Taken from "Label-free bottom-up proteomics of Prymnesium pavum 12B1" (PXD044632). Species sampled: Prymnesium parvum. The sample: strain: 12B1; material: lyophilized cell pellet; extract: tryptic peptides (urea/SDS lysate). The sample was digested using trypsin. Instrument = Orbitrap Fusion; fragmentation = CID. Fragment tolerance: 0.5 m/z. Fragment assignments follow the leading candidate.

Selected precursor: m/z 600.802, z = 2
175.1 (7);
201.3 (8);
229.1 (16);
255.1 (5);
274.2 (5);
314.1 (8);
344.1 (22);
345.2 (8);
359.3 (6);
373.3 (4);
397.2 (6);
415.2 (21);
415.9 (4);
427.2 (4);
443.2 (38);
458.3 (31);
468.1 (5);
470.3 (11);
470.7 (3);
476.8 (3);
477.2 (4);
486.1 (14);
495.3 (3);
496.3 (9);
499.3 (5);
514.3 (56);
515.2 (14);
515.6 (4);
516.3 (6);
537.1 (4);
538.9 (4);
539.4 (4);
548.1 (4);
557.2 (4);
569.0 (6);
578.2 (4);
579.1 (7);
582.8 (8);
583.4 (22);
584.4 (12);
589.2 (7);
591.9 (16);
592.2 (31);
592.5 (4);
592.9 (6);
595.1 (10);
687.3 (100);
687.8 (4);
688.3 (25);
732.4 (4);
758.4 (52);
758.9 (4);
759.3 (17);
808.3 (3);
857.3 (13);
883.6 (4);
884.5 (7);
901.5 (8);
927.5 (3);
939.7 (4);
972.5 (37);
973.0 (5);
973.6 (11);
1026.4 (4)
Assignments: y1+ = 175.1, y2+ = 274.2, y3+ = 345.2, y6+ = 687.3, y7+ = 758.4, y8+ = 857.3, y9+ = 972.5, b2+ = 229.1, b3+ = 344.1, b4+ = 443.2, b5+ = 514.3, b9+ = 927.5, b10+ = 1026.4, y4-H2O+ = 458.3, b5-H2O+ = 496.3, a4+ = 415.2, p-H2O++ = 592.2, b5+ M+1 = 515.2
Sequence: VEDVAPNMAVR
How sure: very high, 99%
Alternatives: none close
Elemental formula: C50H85N15O17S | Calculated monoisotopic mass: 1199.5969 Da | Intensity explained: 59% | Bond coverage: 7 of 10 | Residues whose order the peaks leave open: V1-E2, P6-M8